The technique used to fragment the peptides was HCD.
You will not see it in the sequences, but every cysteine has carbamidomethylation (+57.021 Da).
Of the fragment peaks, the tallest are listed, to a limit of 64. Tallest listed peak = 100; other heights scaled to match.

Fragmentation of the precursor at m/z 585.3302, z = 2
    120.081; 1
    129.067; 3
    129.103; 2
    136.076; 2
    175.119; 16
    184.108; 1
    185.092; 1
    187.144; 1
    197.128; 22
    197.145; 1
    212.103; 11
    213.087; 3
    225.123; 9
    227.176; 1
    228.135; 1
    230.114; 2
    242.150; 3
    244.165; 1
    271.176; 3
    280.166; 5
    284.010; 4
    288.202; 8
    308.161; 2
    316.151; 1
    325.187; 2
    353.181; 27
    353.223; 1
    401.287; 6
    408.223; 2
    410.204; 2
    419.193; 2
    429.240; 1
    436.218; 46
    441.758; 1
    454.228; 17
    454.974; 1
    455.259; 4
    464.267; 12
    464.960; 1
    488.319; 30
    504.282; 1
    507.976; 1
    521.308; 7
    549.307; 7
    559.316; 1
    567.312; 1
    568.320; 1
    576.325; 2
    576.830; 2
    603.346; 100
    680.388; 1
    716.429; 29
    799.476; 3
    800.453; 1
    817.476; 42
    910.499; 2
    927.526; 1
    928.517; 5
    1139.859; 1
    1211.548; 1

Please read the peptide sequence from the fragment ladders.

Taking the precursor at m/z 585.3302 with its charge of 2+, we get a neutral mass of 1168.646 Da.

y ladder (C-terminus first), start = water + proton (19.018):
y1 175.119: +156.101 = R
y2 288.202: +113.083 = L/I
y3 401.287: +113.085 = L/I
y4 488.319: +87.032 = S
y5 603.346: +115.027 = D
y6 716.429: +113.083 = L/I
y7 817.476: +101.047 = T
Final y -> MH+: 352.18 = a stretch of undetermined residues

From a start of one proton (1.007), the b ions read from the N-terminal end:
b? 225.123: +224.116 = a stretch of undetermined residues
b? 353.181: +128.058 = Q
b? 454.228: +101.047 = T
b? 567.312: +113.084 = L/I

Combined: {224.116}QTLDSLLR. These steps give only the mass of each gap. Leu and Ile weigh the same, so both are written L.

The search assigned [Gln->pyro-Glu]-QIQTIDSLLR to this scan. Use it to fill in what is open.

[Gln->pyro-Glu]-QI weighs 224.116, for the gap of 224.116.
The peptide's calculated mass is 1168.645 Da.

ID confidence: high
Peaks accounted for: 175.12 y1 | 197.13 a2 | 212.10 int(QT-H2O) | 225.12 b2 | 227.18 int(LL) | 230.11 int(QT) | 242.15 int(IQ) | 271.18 y2-NH3 | 288.20 y2 | 316.15 int(IDS) | 325.19 a3 | 353.18 b3 | 401.29 y3 | 436.22 b4-H2O | 454.23 b4 | 464.27 y8-H2O²⁺ | 488.32 y4 | 549.31 b5-H2O | 567.31 b5 | 576.33 prec-H2O²⁺ | 576.83 prec-H2O²⁺ 13C | 603.35 y5 | 716.43 y6 | 800.45 y7-NH3 | 817.48 y7 | 927.53 y8-H2O